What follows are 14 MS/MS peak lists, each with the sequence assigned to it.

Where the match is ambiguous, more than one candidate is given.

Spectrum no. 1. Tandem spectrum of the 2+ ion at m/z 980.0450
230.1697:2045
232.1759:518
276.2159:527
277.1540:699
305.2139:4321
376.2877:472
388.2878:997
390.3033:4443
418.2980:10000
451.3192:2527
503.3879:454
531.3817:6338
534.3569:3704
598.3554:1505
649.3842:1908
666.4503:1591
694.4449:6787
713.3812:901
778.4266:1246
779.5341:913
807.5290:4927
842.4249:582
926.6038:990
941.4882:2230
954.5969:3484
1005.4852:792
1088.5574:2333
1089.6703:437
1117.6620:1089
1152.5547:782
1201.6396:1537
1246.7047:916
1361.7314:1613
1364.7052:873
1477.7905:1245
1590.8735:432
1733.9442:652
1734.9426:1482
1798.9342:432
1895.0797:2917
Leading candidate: (tmtpro)-ILYLFYEDM(ox)K(tmtpro) (confidence 0.99)
Elemental formula: C81[13C]14H145N13[15N]4O24S; Calculated mass: 1958.0720 Da; Error: +1.7 ppm; Backbone bonds with an ion: 9 of 9; Precursor neutral mass: 1958.075 Da
Peak identities:
mz,ion
451.3192,y1
598.3554,y2
713.3812,y3
842.4249,y4
1005.4852,y5
1152.5547,y6
418.2980,b1
531.3817,b2
694.4449,b3
807.5290,b4
954.5969,b5
1117.6620,b6
1246.7047,b7
1361.7314,b8
534.3569,y2-CH4SO
649.3842,y3-CH4SO
778.4266,y4-CH4SO
941.4882,y5-CH4SO
1088.5574,y6-CH4SO
1201.6396,y7-CH4SO
1364.7052,y8-CH4SO
1477.7905,y9-CH4SO
390.3033,a1
503.3879,a2
666.4503,a3
779.5341,a4
926.6038,a5
1089.6703,a6
277.1540,internal LY
305.2139,cleaved tag

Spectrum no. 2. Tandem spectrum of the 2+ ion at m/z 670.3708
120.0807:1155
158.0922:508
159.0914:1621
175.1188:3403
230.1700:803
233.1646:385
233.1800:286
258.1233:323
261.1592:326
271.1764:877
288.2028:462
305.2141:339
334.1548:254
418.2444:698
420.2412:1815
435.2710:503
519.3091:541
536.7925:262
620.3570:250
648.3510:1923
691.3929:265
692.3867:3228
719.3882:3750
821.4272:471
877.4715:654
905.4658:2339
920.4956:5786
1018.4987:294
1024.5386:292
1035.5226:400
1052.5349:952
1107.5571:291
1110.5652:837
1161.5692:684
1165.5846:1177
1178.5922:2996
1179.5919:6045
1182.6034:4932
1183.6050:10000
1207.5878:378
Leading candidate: (tmtpro)-DVEAWFLR (confidence 0.99)
Elemental formula: C57[13C]7H95N13[15N]2O16; Calculated mass: 1338.7257 Da; Error: +1.0 ppm; Backbone bonds with an ion: 7 of 7; Precursor neutral mass: 1338.727 Da
Peak identities:
mz,ion
175.1188,y1
288.2028,y2
435.2710,y3
692.3867,y5
821.4272,y6
920.4956,y7
420.2412,b1
519.3091,b2
648.3510,b3
719.3882,b4
905.4658,b5
1052.5349,b6
158.0922,y1-NH3
271.1764,y2-NH3
418.2444,y3-NH3
620.3570,a3
691.3929,a4
877.4715,a5
1024.5386,a6
233.1646,internal FL-CO
258.1233,internal AW
261.1592,internal FL
334.1548,internal WF
120.0807,immonium F
159.0914,immonium W
305.2141,cleaved tag

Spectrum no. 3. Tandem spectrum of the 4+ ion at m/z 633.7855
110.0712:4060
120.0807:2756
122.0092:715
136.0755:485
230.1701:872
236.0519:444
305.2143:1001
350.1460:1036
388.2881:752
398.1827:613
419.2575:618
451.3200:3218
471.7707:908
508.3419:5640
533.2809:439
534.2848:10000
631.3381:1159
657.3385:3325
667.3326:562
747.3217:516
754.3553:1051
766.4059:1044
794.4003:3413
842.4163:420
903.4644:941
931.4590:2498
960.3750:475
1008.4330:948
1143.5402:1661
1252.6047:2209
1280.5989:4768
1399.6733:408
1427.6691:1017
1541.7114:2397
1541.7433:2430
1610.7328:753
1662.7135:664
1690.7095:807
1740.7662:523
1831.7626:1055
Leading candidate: [+304.2071]-NDPYHPDHFNC[+45.9877]ANC[+45.9877]GK[+304.2071] (confidence 0.90)
Source protein: LIM and senescent cell antigen-like-containing domain protein 1 (Lims1, Q99JW4); Precursor neutral mass: 2531.113 Da
Peak identities:
mz,ion
451.3200,y1
508.3419,y2
657.3385,y3
842.4163,y5
419.2575,b1
534.2848,b2
631.3381,b3
794.4003,b4
931.4590,b5
1143.5402,b7
1280.5989,b8
1427.6691,b9
1541.7114,b10
1690.7095,b11
754.3553,y4-NH3
766.4059,a4
903.4644,a5
1252.6047,a8
1399.6733,a9
1662.7135,a11
350.1460,internal HPD
398.1827,internal PYH
747.3217,internal PYHPDH
110.0712,immonium H
120.0807,immonium F
136.0755,immonium Y
305.2143,cleaved tag

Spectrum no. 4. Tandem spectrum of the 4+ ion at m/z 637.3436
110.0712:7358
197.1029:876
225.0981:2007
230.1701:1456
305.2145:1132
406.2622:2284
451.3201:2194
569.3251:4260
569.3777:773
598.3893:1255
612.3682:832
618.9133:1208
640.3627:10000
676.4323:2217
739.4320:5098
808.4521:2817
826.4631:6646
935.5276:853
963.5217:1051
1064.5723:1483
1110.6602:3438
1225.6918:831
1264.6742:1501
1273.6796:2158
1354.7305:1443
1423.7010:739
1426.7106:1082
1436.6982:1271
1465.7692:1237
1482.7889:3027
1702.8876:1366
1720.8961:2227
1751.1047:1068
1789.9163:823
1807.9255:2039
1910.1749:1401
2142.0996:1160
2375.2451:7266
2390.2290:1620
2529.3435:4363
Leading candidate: (tmtpro)-TYAVSHTQEDLNREFK(tmtpro) (confidence 0.99)
Elemental formula: C100[13C]14H178N26[15N]4O35; Calculated mass: 2545.3422 Da; Error: +1.2 ppm; Backbone bonds with an ion: 12 of 15; Source protein: UDP-glucuronosyltransferase 1A7 (Ugt1a7, Q6ZQM8); Precursor neutral mass: 2545.345 Da
Peak identities:
mz,ion
451.3201,y1
598.3893,y2
1110.6602,y6
1225.6918,y7
1354.7305,y8
1482.7889,y9
1720.8961,y11
1807.9255,y12
406.2622,b1
569.3251,b2
640.3627,b3
739.4320,b4
826.4631,b5
963.5217,b6
1064.5723,b7
1436.6982,b10
1465.7692,y9-NH3
1702.8876,y11-H2O
1789.9163,y12-H2O
808.4521,b5-H2O
612.3682,a3
935.5276,a6
1273.6796,p++
197.1029,internal SH-CO
225.0981,internal SH
110.0712,immonium H
305.2145,cleaved tag

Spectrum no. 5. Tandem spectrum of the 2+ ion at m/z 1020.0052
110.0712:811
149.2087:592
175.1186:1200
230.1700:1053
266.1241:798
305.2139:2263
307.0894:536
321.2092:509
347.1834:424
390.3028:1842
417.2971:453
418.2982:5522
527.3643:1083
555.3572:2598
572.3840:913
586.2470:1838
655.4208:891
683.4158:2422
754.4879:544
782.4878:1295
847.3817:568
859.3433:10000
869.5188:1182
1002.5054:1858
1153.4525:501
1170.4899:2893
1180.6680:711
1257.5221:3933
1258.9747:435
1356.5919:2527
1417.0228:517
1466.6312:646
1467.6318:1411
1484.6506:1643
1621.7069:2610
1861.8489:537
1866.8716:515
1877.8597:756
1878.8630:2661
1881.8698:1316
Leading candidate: [+304.2071]-LHQVSPVDSGEYVC[+45.9877]R (confidence 0.90)
Source protein: Basement membrane-specific heparan sulfate proteoglycan core protein (Hspg2, E9PZ16); Precursor neutral mass: 2037.996 Da
Peak identities:
mz,ion
175.1186,y1
586.2470,y4
859.3433,y7
1170.4899,y10
1257.5221,y11
1356.5919,y12
1484.6506,y13
1621.7069,y14
418.2982,b1
555.3572,b2
683.4158,b3
782.4878,b4
869.5188,b5
1180.6680,b8
307.0894,y2-NH3
1466.6312,y13-H2O
1467.6318,y13-NH3
390.3028,a1
527.3643,a2
655.4208,a3
754.4879,a4
266.1241,internal HQ
110.0712,immonium H
305.2139,cleaved tag

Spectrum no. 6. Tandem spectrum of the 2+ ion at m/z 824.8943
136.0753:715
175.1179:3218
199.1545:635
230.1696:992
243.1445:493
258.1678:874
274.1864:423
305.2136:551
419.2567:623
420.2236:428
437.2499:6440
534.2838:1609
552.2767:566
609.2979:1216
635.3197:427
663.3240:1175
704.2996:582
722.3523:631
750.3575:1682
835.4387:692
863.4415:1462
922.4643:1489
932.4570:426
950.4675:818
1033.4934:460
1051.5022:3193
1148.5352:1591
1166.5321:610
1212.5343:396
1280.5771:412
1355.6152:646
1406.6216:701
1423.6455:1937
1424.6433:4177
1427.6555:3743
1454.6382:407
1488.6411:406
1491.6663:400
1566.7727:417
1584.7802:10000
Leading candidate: (tmtpro)-NDESLSM(ox)DYVR (confidence 0.99)
Elemental formula: C62[13C]7H110N16[15N]2O26S; Calculated mass: 1647.7735 Da; Error: +0.3 ppm; Backbone bonds with an ion: 10 of 10; Source protein: Intermembrane lipid transfer protein VPS13A (Vps13a, Q5H8C4); Precursor neutral mass: 1647.774 Da
Peak identities:
mz,ion
175.1179,y1
274.1864,y2
437.2499,y3
552.2767,y4
419.2567,b1
534.2838,b2
663.3240,b3
750.3575,b4
863.4415,b5
950.4675,b6
1212.5343,b8
420.2236,y3-NH3
922.4643,y8-CH4SO
1051.5022,y9-CH4SO
1166.5321,y10-CH4SO
932.4570,b6-H2O
1148.5352,b8-CH4SO
136.0753,immonium Y
305.2136,cleaved tag

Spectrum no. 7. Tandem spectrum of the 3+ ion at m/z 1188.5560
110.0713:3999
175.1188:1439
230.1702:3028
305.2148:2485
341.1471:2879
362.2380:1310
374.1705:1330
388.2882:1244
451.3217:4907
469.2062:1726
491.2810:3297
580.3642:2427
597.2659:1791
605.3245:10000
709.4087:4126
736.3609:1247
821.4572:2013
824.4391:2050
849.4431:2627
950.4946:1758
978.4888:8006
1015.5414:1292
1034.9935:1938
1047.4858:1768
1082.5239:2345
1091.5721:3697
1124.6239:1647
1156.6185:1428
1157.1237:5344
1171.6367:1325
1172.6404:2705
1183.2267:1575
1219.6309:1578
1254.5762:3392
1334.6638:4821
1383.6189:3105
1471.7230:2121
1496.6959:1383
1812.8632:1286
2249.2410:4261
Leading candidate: (tmtpro)-GENPFEIQDHPQDQQIEGDEEDEEK(tmtpro) (confidence 0.99)
Elemental formula: C138[13C]14H229N35[15N]4O59; Calculated mass: 3562.6469 Da; Error: -0.2 ppm; Backbone bonds with an ion: 17 of 24; Precursor neutral mass: 3562.646 Da
Peak identities:
mz,ion
451.3217,y1
580.3642,y2
709.4087,y3
824.4391,y4
1082.5239,y6
1254.5762,y8
1383.6189,y9
1496.6959,y10
362.2380,b1
491.2810,b2
605.3245,b3
849.4431,b5
978.4888,b6
1091.5721,b7
1219.6309,b8
1334.6638,b9
1471.7230,b10
736.3609,b10++
821.4572,a5
950.4946,a6
341.1471,internal ENP
374.1705,internal PFE
469.2062,internal PQDQ
597.2659,internal PQDQQ
110.0713,immonium H
305.2148,cleaved tag

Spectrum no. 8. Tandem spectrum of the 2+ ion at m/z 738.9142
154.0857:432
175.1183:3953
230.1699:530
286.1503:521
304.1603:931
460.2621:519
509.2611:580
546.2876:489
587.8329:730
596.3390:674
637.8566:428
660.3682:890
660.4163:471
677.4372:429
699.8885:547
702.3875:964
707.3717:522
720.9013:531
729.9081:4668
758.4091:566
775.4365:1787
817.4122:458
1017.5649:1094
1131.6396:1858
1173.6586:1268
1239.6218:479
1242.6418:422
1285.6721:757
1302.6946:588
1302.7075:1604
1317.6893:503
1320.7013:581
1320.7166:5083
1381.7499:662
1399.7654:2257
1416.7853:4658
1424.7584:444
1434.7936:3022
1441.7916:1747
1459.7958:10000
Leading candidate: (tmtpro)-QARDLERER (confidence 0.98)
Elemental formula: C54[13C]7H106N20[15N]2O20; Calculated mass: 1475.8129 Da; Error: +0.6 ppm; Backbone bonds with an ion: 5 of 8; Source protein: MICOS complex subunit Mic19 (Chchd3, Q9CRB9); Precursor neutral mass: 1475.814 Da
Peak identities:
mz,ion
175.1183,y1
304.1603,y2
460.2621,y3
702.3875,y5
817.4122,y6
660.4163,b3
775.4365,b4
1017.5649,b6
1173.6586,b7
1302.7075,b8
286.1503,y2-H2O
758.4091,b4-NH3
1285.6721,b8-NH3
729.9081,p-H2O++

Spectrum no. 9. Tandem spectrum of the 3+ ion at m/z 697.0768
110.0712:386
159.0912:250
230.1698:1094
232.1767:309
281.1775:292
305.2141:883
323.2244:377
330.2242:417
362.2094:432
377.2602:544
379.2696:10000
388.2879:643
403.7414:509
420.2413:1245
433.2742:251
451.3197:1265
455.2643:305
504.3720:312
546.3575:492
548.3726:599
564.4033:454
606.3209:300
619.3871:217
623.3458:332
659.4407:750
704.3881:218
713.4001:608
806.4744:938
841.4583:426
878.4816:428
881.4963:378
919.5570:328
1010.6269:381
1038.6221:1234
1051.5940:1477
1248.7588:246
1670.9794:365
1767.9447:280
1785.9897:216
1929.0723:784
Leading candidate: [+304.2071]-DWK[+304.2071]PLQC[+45.9877]LK[+304.2071] (confidence 0.90)
Source protein: Clustered mitochondria protein homolog (Cluh, Q5SW19); Precursor neutral mass: 2088.209 Da
Peak identities:
mz,ion
451.3197,y1
564.4033,y2
713.4001,y3
841.4583,y4
1051.5940,y6
420.2413,b1
606.3209,b2
1038.6221,b3
1248.7588,b5
1010.6269,a3
159.0912,immonium W
305.2141,cleaved tag

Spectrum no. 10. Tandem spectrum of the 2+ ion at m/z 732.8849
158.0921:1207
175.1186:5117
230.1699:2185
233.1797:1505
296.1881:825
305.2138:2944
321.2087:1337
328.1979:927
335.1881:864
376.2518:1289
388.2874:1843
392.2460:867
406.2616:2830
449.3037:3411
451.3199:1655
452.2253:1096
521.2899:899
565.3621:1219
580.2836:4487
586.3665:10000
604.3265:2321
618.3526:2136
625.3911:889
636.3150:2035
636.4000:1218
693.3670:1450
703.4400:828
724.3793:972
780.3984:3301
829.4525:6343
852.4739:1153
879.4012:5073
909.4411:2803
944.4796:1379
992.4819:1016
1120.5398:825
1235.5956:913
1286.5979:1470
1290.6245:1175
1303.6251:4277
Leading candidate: (tmtpro)-SEDQDLQGLR (confidence 0.99)
Elemental formula: C54[13C]7H102N16[15N]2O23; Calculated mass: 1463.7541 Da; Error: +0.8 ppm; Backbone bonds with an ion: 7 of 9; Source protein: Methyl-CpG-binding protein 2 (Mecp2, Q9Z2D6); Precursor neutral mass: 1463.755 Da
Peak identities:
mz,ion
175.1186,y1
586.3665,y5
829.4525,y7
944.4796,y8
392.2460,b1
521.2899,b2
636.3150,b3
879.4012,b5
992.4819,b6
1120.5398,b7
158.0921,y1-NH3
328.1979,y3-NH3
305.2138,cleaved tag

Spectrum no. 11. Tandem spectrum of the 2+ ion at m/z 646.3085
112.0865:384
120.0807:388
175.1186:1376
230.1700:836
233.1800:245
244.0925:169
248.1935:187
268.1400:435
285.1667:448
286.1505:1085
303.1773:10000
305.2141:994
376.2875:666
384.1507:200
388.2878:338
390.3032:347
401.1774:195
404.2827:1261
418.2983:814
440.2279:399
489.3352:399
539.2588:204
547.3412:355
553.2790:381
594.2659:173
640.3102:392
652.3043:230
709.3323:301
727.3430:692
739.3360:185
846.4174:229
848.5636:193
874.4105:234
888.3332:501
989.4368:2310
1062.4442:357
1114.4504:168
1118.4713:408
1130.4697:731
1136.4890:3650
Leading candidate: [+304.2071]-VC[+45.9877]SSFDQR (confidence 0.90)
Source protein: Protein phosphatase 1 regulatory subunit 3A (Ppp1r3a, Q99MR9); Precursor neutral mass: 1290.602 Da
Peak identities:
mz,ion
175.1186,y1
303.1773,y2
652.3043,y5
739.3360,y6
888.3332,y7
404.2827,b1
553.2790,b2
640.3102,b3
727.3430,b4
874.4105,b5
989.4368,b6
285.1667,y2-H2O
286.1505,y2-NH3
401.1774,y3-NH3
709.3323,b4-H2O
376.2875,a1
846.4174,a5
244.0925,internal DQ
112.0865,immonium R-NH3
120.0807,immonium F
305.2141,cleaved tag

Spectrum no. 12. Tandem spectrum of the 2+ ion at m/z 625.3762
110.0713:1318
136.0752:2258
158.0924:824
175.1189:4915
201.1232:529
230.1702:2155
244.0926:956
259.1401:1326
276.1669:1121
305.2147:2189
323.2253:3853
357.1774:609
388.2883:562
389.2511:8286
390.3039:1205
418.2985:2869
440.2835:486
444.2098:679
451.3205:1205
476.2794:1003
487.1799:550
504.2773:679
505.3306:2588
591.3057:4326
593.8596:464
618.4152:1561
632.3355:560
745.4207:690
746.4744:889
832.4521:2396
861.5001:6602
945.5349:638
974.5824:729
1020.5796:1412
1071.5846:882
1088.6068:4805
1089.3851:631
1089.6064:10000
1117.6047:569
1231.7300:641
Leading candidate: (tmtpro)-LSIQDITR (confidence 0.99)
Elemental formula: C48[13C]7H97N13[15N]2O17; Calculated mass: 1248.7362 Da; Error: +1.3 ppm; Backbone bonds with an ion: 7 of 7; Source protein: Indoleamine 2,3-dioxygenase 2 (Ido2, Q8R0V5); Precursor neutral mass: 1248.738 Da
Peak identities:
mz,ion
175.1189,y1
276.1669,y2
389.2511,y3
504.2773,y4
632.3355,y5
745.4207,y6
832.4521,y7
418.2985,b1
505.3306,b2
618.4152,b3
746.4744,b4
861.5001,b5
974.5824,b6
158.0924,y1-NH3
259.1401,y2-NH3
390.3039,a1
201.1232,internal SI
244.0926,internal QD
357.1774,internal IQD
444.2098,internal SIQD
305.2147,cleaved tag

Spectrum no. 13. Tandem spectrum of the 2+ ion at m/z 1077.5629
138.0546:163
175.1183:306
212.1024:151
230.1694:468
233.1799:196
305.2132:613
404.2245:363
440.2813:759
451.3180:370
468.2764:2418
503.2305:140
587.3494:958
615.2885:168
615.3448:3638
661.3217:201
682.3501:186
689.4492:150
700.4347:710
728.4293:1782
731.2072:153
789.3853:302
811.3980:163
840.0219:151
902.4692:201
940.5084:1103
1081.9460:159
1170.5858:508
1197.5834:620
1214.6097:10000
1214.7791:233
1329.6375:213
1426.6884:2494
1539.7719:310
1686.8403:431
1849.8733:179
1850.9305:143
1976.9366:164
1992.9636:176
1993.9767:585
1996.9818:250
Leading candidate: (tmtpro)-YFIPDPNTLQQEQTR (confidence 0.99)
Elemental formula: C90[13C]7H149N23[15N]2O30; Calculated mass: 2153.1078 Da; Error: +1.6 ppm; Backbone bonds with an ion: 10 of 14; Source protein: Tyrosine-protein phosphatase non-receptor type 3 (Ptpn3, A2ALK8); Precursor neutral mass: 2153.111 Da
Peak identities:
mz,ion
175.1183,y1
404.2245,y3
661.3217,y5
789.3853,y6
902.4692,y7
1214.6097,y10
1329.6375,y11
1426.6884,y12
1539.7719,y13
1686.8403,y14
468.2764,b1
615.3448,b2
728.4293,b3
940.5084,b5
1197.5834,y10-NH3
440.2813,a1
587.3494,a2
700.4347,a3
212.1024,internal PN
682.3501,internal PNTLQQ
305.2132,cleaved tag

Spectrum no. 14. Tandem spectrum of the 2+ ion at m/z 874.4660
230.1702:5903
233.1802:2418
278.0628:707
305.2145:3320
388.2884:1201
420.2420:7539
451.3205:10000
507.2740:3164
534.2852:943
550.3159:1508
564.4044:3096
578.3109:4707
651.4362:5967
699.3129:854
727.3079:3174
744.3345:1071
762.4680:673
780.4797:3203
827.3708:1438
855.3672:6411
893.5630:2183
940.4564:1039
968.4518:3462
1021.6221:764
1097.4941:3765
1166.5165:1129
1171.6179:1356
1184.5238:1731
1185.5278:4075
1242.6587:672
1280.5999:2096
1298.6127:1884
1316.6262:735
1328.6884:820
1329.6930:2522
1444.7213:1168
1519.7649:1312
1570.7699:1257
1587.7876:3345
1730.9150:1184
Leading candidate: [+304.2071]-DSAC[+45.9877]QLESLK[+304.2071] (confidence 0.90)
Source protein: Ribonuclease inhibitor (Rnh1, Q91VI7); Precursor neutral mass: 1746.917 Da
Peak identities:
mz,ion
451.3205,y1
564.4044,y2
651.4362,y3
780.4797,y4
893.5630,y5
1021.6221,y6
1328.6884,y9
420.2420,b1
507.2740,b2
578.3109,b3
727.3079,b4
855.3672,b5
968.4518,b6
1097.4941,b7
1184.5238,b8
762.4680,y4-H2O
1166.5165,b8-H2O
550.3159,a3
699.3129,a4
827.3708,a5
940.4564,a6
278.0628,internal C[+45.9877]Q
305.2145,cleaved tag

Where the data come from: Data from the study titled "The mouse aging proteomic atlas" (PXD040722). Biological source: Mus musculus. The proteins were cleaved with trypsin. The spectra were recorded on Orbitrap Fusion Lumos.